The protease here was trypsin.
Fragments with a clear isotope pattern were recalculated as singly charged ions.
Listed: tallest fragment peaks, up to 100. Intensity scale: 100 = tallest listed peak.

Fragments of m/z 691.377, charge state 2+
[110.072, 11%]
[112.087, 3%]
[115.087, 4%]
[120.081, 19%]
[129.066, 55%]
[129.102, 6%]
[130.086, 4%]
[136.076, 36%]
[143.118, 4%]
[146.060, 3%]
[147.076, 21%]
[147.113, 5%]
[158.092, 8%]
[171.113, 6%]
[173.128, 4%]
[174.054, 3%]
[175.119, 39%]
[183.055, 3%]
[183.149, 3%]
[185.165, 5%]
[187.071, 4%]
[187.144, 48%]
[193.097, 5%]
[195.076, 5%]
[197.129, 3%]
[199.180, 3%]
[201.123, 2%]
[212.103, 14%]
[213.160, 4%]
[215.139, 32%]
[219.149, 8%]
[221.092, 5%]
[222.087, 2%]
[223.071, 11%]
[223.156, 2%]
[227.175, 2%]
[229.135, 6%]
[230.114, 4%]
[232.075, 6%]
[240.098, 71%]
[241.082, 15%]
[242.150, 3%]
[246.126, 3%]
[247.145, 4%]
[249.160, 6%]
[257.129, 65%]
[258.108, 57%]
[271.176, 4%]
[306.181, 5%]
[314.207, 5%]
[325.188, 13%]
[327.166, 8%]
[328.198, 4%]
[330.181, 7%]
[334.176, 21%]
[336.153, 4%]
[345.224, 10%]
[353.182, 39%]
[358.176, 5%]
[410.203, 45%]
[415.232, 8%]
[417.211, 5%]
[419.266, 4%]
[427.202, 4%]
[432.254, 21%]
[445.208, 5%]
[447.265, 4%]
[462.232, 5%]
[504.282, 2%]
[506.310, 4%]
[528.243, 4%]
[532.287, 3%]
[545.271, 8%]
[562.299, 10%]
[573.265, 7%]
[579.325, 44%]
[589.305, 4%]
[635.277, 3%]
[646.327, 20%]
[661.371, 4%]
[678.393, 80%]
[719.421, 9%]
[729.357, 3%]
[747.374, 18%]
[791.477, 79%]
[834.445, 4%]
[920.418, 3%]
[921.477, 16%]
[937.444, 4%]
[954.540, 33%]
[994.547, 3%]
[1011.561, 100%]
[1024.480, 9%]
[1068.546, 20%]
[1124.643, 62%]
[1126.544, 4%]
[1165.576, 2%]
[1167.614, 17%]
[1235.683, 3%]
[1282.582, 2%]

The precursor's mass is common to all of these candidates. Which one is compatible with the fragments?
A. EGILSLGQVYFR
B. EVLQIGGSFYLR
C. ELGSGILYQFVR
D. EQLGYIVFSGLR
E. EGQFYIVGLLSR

EQLGYIVFSGLR, candidate D. Matched b and y ions per candidate: 2 for A, 1 for B, 1 for C, 10 for D and 2 for E.

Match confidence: 99%
Ion assignments: y9 = 1011.561, y6 = 678.393, y7 = 791.477, b2-H2O = 240.098, y10 = 1124.643, b2 = 258.108, b4-H2O = 410.203, y5 = 579.325, b3-H2O = 353.182, y1 = 175.119, Y immonium = 136.076, y8 = 954.540, int(LGY) = 334.176, y4 = 432.254, F immonium = 120.081, b2-NH3 = 241.082, y3 = 345.224, y5-NH3 = 562.299, y1-NH3 = 158.092, y4-NH3 = 415.232, int(VF-CO) = 219.149, b5-H2O = 573.265, int(LG) = 171.113, int(QLGY) = 462.232, int(IV-CO) = 185.165, int(GY-CO) = 193.097, int(GY) = 221.092, int(IV) = 213.160, a2 = 230.114, y3-NH3 = 328.198, y2-NH3 = 271.176, y6-NH3 = 661.371, int(LG-CO) = 143.118, int(VF) = 247.145, y11-NH3 = 1235.683, int(QL) = 242.150, R-NH3 immonium = 112.087